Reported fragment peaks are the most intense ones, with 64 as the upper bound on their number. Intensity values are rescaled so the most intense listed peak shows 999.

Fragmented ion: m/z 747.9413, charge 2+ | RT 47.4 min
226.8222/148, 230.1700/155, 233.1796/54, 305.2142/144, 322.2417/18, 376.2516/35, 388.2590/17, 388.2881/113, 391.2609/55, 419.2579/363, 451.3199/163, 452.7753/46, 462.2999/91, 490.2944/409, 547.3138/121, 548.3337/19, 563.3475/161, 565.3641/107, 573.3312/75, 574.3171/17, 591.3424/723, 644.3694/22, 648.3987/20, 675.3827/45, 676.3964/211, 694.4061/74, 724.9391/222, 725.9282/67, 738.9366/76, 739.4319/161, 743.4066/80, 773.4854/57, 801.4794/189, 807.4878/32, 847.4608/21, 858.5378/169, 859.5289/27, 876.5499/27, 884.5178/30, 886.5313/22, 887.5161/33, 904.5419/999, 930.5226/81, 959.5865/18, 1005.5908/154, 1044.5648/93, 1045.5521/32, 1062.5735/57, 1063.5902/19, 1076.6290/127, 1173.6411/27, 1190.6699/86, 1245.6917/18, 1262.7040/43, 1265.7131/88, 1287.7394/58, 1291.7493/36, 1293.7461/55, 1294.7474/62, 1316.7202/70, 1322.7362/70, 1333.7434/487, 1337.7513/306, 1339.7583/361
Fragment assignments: {"305.2142": "whole tag", "391.2609": "a1", "419.2579": "b1", "451.3199": "y1", "452.7753": "y5^2", "462.2999": "a2", "490.2944": "b2", "548.3337": "y2-NH3", "563.3475": "a3", "565.3641": "y2", "573.3312": "b3-H2O", "574.3171": "b3-NH3", "591.3424": "b3", "676.3964": "y3-H2O", "694.4061": "y3", "738.9366": "precursor-H2O^2", "739.4319": "precursor-NH3^2", "773.4854": "a5", "801.4794": "b5", "807.4878": "y4", "886.5313": "y5-H2O", "887.5161": "y5-NH3", "904.5419": "y5", "930.5226": "b6", "1005.5908": "y6", "1044.5648": "b7", "1076.6290": "y7"}
Putative peptide: (tmtpro)-NATPIT(fo)NK(tmtpro)
ID confidence: 0.90
Formula: C53[13C]14H113N13[15N]4O20
Precursor mass error: -1.2 ppm
Matched intensity: 59%
Observed mass: 1493.868 Da

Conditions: Enzymatic digestion was performed using trypsin. Note that the instrument was Orbitrap Fusion Lumos.